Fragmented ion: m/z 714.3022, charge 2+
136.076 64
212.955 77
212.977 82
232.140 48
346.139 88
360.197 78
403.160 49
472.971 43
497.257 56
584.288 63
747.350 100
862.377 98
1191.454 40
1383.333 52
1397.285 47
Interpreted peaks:
y(2) +GR	232.140
y(3) +Q	360.197
y(4) +H	497.257
y(5) +S	584.288
y(6) +Y	747.350
y(7) +D	862.377
b(3) +(-17.03)-QYA	346.139
b(4) +G	403.160
immonium Y	136.076
Interpretation: (-17.03)-QYAGYDYSHQGR
Estimated confidence: 99%
Elemental formula: C63H82N18O21
Calculated monoisotopic mass: 1426.5902 Da
Share of listed intensity explained: 65%
Cleavages seen: 8 of 11
Species: Bos taurus
Neutral mass: 1426.590 Da

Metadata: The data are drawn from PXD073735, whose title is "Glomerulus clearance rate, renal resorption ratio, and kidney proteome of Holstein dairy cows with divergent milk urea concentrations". Sample species: Bos taurus. Sample details: strain: German Holstein; material: kidney cortex and medulla; medium: total mixed ration, 15% crude protein. The peptides come from proteins digested with trypsin. Source instrument: Q Exactive HF.